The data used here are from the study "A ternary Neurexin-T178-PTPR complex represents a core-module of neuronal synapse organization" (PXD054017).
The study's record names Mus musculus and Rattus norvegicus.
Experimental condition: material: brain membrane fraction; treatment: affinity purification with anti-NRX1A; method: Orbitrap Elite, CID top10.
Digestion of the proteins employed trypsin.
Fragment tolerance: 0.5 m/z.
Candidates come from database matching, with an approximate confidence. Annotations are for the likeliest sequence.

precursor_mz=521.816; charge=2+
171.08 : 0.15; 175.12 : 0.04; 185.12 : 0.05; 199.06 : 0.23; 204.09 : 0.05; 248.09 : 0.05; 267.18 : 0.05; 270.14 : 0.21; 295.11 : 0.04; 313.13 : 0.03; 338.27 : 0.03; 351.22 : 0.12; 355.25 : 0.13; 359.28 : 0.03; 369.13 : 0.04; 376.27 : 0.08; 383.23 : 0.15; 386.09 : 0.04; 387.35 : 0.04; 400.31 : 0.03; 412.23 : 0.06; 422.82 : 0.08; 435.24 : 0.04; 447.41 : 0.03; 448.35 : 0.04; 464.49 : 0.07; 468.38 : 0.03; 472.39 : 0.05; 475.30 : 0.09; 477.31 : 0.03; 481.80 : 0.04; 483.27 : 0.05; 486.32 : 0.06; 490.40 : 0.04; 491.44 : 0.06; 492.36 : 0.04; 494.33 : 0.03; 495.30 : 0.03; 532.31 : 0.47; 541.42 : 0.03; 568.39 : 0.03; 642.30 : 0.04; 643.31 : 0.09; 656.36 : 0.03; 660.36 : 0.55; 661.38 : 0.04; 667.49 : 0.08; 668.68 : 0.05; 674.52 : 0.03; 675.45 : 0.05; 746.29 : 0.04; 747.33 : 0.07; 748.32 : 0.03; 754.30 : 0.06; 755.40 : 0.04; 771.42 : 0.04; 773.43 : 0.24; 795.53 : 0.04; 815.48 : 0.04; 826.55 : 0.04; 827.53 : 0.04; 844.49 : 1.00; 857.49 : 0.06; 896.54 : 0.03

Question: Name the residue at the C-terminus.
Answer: Lysine, i.e. K.

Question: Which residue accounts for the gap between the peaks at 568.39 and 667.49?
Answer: A residue mass of 99.07, that of valine (V), matches the observed gap of 99.10.

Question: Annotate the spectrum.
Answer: 248.09 (y(2)), 376.27 (y(3)), 475.30 (y(4)), 532.31 (y(5)), 660.36 (y(6)), 773.43 (y(7)), 844.49 (y(8)), 199.06 (b(2)), 270.14 (b(3)), 383.23 (b(4)), 568.39 (b(6)), 667.49 (b(7)), 795.53 (b(8)), 896.54 (b(9)), 359.28 (y(3)-NH3), 643.31 (y(6)-NH3), 826.55 (y(8)-H2O), 494.33 (b(5)-NH3), 171.08 (a(2)), 355.25 (a(4)), 661.38 (y(6) 13C), 668.68 (b(7) 13C)

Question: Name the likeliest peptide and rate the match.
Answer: VVAIQGVQTK [0.99]

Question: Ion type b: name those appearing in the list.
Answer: b2, b3, b4, b6, b7, b8 and b9.

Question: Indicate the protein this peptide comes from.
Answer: Fibroblast growth factor 13 (Fgf13, P70377, Mus musculus), residues 111 to 120.